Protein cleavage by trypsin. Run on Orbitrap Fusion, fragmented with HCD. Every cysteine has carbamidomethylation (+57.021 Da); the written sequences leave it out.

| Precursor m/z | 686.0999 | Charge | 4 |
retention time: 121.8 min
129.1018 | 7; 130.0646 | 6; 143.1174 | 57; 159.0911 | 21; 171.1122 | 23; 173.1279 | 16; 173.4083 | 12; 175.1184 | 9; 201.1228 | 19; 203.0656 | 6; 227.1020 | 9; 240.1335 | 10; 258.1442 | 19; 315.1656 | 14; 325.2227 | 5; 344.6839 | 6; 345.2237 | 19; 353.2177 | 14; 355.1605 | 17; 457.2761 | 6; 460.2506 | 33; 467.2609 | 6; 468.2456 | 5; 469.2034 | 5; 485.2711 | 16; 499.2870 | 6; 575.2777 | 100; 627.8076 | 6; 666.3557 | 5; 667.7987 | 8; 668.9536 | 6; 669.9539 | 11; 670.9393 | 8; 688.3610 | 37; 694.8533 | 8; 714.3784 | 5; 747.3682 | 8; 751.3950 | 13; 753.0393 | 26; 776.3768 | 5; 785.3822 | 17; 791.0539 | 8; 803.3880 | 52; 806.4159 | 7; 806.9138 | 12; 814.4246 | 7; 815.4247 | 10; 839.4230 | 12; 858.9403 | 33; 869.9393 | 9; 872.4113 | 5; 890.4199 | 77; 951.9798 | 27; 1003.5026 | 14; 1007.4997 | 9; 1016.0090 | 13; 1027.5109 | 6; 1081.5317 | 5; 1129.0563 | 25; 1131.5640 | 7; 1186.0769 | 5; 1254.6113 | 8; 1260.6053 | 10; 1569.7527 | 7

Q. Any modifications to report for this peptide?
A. None.

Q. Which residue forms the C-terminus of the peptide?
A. R (arginine).

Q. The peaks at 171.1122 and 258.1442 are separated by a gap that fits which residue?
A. The gap amounts to 87.0320; the matching residue is serine (S) at residue mass 87.0320.

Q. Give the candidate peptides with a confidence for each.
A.
- GISLNPEQWSQLKEQISDIDDAVR, secure

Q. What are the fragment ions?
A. y(1) 175.1184 | y(3) 345.2237 | y(4) 460.2506 | y(5) 575.2777 | y(6) 688.3610 | y(6)^2+ 344.6839 | y(7) 803.3880 | y(8) 890.4199 | y(9) 1003.5026 | y(10) 1131.5640 | y(11) 1260.6053 | y(12)^2+ 694.8533 | y(13)^2+ 751.3950 | y(14)^2+ 815.4247 | y(15)^2+ 858.9403 | y(16)^2+ 951.9798 | y(17)^2+ 1016.0090 | y(19)^2+ 1129.0563 | y(19)^3+ 753.0393 | y(20)^2+ 1186.0769 | y(20)^3+ 791.0539 | b(2) 171.1122 | b(3) 258.1442 | b(5) 485.2711 | b(8) 839.4230 | b(15)^2+ 869.9393 | b(18)^2+ 1027.5109 | y(7)-H2O 785.3822 | y(8)-H2O 872.4113 | y(14)-H2O^2+ 806.4159 | y(14)-NH3^2+ 806.9138 | b(3)-H2O 240.1335 | b(4)-H2O 353.2177 | b(5)-H2O 467.2609 | b(5)-NH3 468.2456 | b(9)-H2O 1007.4997 | a(2) 143.1174 | a(5) 457.2761 | IS-CO internal 173.1279 | IS internal 201.1228 | SD internal 203.0656 | PE internal 227.1020 | SLN internal 315.1656 | PEQ internal 355.1605 | NPEQ internal 469.2034 | QLKE internal 499.2870 | immonium W 159.0911

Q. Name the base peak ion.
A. m/z 575.2777, ion y(5), the last 5 residues (DDAVR), charge 1+.

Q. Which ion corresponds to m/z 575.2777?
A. The ion observed at m/z 575.2777 is y(5). It represents the last 5 residues (DDAVR), charge 1+.